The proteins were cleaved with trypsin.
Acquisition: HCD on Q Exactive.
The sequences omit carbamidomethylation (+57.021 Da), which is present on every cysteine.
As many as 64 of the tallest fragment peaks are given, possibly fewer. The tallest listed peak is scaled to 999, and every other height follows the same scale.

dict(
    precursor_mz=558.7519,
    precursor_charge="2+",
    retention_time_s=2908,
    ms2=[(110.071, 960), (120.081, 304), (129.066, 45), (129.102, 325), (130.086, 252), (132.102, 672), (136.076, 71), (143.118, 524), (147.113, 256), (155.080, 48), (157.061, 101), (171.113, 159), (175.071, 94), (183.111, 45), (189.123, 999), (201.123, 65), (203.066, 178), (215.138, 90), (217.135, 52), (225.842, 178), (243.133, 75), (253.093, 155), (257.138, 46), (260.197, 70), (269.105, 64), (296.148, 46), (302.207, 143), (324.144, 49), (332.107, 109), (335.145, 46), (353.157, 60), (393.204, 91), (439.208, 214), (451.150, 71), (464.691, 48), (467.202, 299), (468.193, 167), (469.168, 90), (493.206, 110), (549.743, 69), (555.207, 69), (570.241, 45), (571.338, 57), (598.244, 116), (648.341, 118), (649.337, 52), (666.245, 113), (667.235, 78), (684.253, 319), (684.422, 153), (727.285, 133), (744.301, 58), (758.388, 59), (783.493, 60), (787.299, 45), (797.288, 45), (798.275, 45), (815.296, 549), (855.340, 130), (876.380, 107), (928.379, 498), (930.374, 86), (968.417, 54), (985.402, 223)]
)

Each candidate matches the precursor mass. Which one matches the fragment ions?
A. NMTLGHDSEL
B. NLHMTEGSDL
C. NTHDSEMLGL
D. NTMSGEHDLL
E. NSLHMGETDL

C, i.e. NTHDSEMLGL. Matches among the b and y ions: 3 for A, 3 for B, 11 for C, 3 for D and 3 for E.

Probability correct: 99%
Marked peaks:
m/z 189.123: y2
m/z 110.071: Imm-H
m/z 132.102: y1
m/z 815.296: b7
m/z 928.379: b8
m/z 684.253: b6
m/z 985.402: b9
m/z 203.066: int DS
m/z 171.113: y2-H2O
m/z 253.093: int HD
m/z 302.207: y3
m/z 666.245: b6-H2O
m/z 493.206: b9(2+)
m/z 332.107: int DSE
m/z 175.071: int DS-CO
m/z 469.168: int HDSE
m/z 667.235: b6-NH3
m/z 451.150: b4-NH3
m/z 549.743: p-H2O(2+)
m/z 555.207: b5
m/z 269.105: b5-H2O(2+)
m/z 353.157: b3
m/z 464.691: b8(2+)
m/z 335.145: b3-H2O
m/z 787.299: a7
m/z 798.275: b7-NH3
m/z 797.288: b7-H2O